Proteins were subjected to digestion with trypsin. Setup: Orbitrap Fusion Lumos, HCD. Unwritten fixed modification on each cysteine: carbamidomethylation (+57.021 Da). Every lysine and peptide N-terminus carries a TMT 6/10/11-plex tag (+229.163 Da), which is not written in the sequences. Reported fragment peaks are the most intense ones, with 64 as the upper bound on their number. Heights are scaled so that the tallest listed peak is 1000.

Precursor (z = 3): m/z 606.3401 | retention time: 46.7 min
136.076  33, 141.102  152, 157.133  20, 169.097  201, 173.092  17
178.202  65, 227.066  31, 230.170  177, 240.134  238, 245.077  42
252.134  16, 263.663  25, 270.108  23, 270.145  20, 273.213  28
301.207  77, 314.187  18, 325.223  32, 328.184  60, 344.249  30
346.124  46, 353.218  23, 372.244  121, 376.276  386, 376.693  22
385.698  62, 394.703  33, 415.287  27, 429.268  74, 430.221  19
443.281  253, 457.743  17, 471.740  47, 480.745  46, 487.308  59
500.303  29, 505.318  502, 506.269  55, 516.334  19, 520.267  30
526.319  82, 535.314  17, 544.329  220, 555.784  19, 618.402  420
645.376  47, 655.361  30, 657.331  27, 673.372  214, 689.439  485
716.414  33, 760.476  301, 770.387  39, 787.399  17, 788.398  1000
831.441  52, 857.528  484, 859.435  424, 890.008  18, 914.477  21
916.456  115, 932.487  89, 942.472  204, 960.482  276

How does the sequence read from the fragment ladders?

The precursor at m/z 606.3401 with charge 3+ has a neutral mass of 1815.998 Da.

The y-ion series, read from the C-terminus, with a start of 19.018 (water plus a proton):
y1 376.276: +357.258 = K(+229.16)
y2 505.318: +129.042 = E
y3 618.402: +113.084 = L/I
y4 689.439: +71.037 = A
y5 760.476: +71.037 = A
y6 857.528: +97.052 = P
MH+ exceeds the last y ion by 959.48, corresponding to a gap of unknown composition

b ions read from the N-terminal end; the starting point is a proton (1.007):
b1 301.207: +300.200 = A with the terminal +229.16
b2 372.244: +71.037 = A
b3 443.281: +71.037 = A
b4 544.329: +101.048 = T
b5 673.372: +129.043 = E
b6 788.398: +115.026 = D
b7 859.435: +71.037 = A
b8 960.482: +101.047 = T

The spectrum matches AAATEDATPAALEK, whose calculated mass is 1815.998 Da. These steps cannot tell L from I.

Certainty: 0.99
Peaks accounted for: y1 (376.276) | y2 (505.318) | y3 (618.402) | y4 (689.439) | y5 (760.476) | y6 (857.528) | y6(2+) (429.268) | b1 (301.207) | b2 (372.244) | b3 (443.281) | b4 (544.329) | b5 (673.372) | b6 (788.398) | b7 (859.435) | b8 (960.482) | y2-H2O (487.308) | b4-H2O (526.319) | b5-H2O (655.361) | b6-H2O (770.387) | b8-H2O (942.472) | a1 (273.213) | a2 (344.249) | a3 (415.287) | a4 (516.334) | a5 (645.376) | a7 (831.441) | a8 (932.487) | internal PA-CO (141.102) | internal PA (169.097) | internal AT (173.092) | internal ED-H2O (227.066) | internal PAA (240.134) | internal ED (245.077) | internal ATP-H2O (252.134) | internal ATP (270.145) | internal TED (346.124) | internal PAAL (353.218) | intact tag (230.170)